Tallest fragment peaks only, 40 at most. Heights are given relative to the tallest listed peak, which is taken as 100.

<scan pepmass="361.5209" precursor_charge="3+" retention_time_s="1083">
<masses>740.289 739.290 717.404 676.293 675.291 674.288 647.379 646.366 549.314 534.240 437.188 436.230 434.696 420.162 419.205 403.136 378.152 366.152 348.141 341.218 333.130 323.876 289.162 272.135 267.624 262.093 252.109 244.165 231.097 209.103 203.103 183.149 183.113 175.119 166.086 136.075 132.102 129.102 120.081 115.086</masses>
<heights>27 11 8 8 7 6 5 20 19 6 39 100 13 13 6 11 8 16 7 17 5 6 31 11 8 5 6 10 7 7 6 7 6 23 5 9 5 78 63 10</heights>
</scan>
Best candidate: NNHAPLFNR
Est. probability: 0.99
PTMs: none; Formula: C47H71N17O13; Theoretical neutral mass: 1081.5417 Da; Bond coverage: 6 of 8; Precursor neutral mass: 1081.541 Da
Fragment assignments:
ion	m/z
y1	175.119
y2	289.162
y3	436.230
y4	549.314
y5	646.366
y6	717.404
b3	366.152
b4	437.188
b5	534.240
b5^2	267.624
y2-NH3	272.135
y3-NH3	419.205
b3-H2O	348.141
b4-NH3	420.162
int HA	209.103
int NH	252.109
imm. F	120.081

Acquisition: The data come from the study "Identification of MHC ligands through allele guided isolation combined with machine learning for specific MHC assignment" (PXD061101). This one is from Homo sapiens. Recorded for this sample: strain: LP-1; material: cell line MHC class I immunopeptides; extract: sequential acetonitrile elution (mix). Was there a digestion step? No, the peptides were measured without protease treatment. Setup: Q Exactive, HCD.